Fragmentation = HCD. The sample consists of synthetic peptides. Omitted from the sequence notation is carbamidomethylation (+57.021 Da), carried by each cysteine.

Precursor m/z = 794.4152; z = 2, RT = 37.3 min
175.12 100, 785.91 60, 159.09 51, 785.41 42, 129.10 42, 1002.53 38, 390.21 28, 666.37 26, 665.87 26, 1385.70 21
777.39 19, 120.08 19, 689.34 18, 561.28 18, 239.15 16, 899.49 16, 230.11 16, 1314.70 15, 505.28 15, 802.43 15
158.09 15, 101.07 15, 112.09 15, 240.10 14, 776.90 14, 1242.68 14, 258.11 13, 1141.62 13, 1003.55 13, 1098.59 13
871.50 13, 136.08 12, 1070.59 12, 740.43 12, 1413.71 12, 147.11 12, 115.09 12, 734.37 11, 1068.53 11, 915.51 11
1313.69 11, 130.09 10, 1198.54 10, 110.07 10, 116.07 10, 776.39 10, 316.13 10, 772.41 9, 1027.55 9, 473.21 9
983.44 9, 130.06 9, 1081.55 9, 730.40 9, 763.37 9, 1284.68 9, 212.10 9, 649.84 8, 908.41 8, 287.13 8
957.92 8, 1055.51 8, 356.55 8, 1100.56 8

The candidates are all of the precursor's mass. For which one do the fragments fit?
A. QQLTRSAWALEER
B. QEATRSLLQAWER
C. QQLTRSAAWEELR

QEATRSLLQAWER, candidate B. b and y ions matched in the spectrum: 6 for A, 14 for B and 5 for C.

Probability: 99%
Peak annotations: 101.07 a1 | 112.09 immonium R-NH3 | 158.09 y1-NH3 | 159.09 immonium W | 175.12 y1 | 230.11 a2 | 240.10 b2-H2O | 258.11 b2 | 287.13 y2-NH3 | 316.13 int. WE | 473.21 y3-NH3 | 505.28 b9-H2O²⁺ | 561.28 y4 | 665.87 y11²⁺ | 666.37 y11²⁺+i | 689.34 y5 | 730.40 y12²⁺ | 785.41 prec-H2O²⁺ | 785.91 prec-NH3²⁺ | 802.43 y6 | 871.50 a8 | 899.49 b8 | 915.51 y7 | 1002.53 y8 | 1027.55 b9 | 1070.59 a10 | 1081.55 b10-NH3 | 1098.59 b10 | 1141.62 y9-NH3 | 1242.68 y10-NH3 | 1284.68 b11 | 1313.69 y11-NH3 | 1314.70 y11-NH3+i | 1413.71 b12